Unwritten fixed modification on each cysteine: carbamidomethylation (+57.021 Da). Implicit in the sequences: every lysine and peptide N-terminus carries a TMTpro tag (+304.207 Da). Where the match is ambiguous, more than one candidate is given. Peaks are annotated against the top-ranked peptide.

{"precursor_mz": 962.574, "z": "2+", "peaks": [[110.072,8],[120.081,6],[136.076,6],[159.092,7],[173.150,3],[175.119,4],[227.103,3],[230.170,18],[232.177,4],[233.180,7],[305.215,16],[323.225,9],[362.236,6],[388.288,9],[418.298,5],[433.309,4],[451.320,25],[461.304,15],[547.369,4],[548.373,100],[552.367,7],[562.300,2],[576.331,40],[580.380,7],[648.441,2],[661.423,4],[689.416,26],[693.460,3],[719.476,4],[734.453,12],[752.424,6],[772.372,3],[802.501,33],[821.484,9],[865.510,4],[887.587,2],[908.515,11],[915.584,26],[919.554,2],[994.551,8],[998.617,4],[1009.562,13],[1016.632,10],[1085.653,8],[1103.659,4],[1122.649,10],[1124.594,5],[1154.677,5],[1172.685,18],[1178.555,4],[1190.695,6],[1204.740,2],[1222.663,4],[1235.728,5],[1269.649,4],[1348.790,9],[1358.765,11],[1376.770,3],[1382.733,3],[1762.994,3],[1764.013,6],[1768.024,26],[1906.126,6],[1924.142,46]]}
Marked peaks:
m/z 451.320: y1 +K
m/z 548.373: y2 +P
m/z 734.453: y3 +W
m/z 821.484: y4 +S
m/z 908.515: y5 +S
m/z 1009.562: y6 +T
m/z 1122.649: y7 +L
m/z 1235.728: y8 +L
m/z 362.236: b1 +G
m/z 461.304: b2 +V
m/z 576.331: b3 +D
m/z 689.416: b4 +I
m/z 802.501: b5 +L
m/z 915.584: b6 +L
m/z 1016.632: b7 +T
m/z 1103.659: b8 +S
m/z 1190.695: b9 +S
m/z 1376.770: b10 +W
m/z 998.617: b7-H2O
m/z 1085.653: b8-H2O
m/z 1172.685: b9-H2O
m/z 1358.765: b10-H2O
m/z 433.309: a2
m/z 661.423: a4
m/z 887.587: a6
m/z 1924.142: prec
m/z 159.092: imm(W)
m/z 305.215: cleaved tag
Top hit: GVDILLTSSWPK (99%)
PTMs: only the fixed ones; Calculated mass: 1923.1326 Da; Explained intensity: 69%; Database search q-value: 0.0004; Source protein: CWF19-like protein 1 (CWF19L1, A0A9F2WCM5); Protein positions: 149-160; Residues whose order the peaks leave open: none

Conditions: The sample material stems from Python bivittatus. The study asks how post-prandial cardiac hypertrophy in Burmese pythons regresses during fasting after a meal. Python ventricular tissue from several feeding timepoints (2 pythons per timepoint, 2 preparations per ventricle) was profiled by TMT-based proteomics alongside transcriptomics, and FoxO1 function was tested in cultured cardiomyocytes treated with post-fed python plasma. Sample conditions: material: heart ventricle tissue; mixed: pooled feeding timepoints (TMT multiplex). Proteins were subjected to digestion with trypsin. Acquisition instrument: Q Exactive HF-X. The peak lists were processed by MaxQuant, which moves fragments of known charge to their 1+ m/z.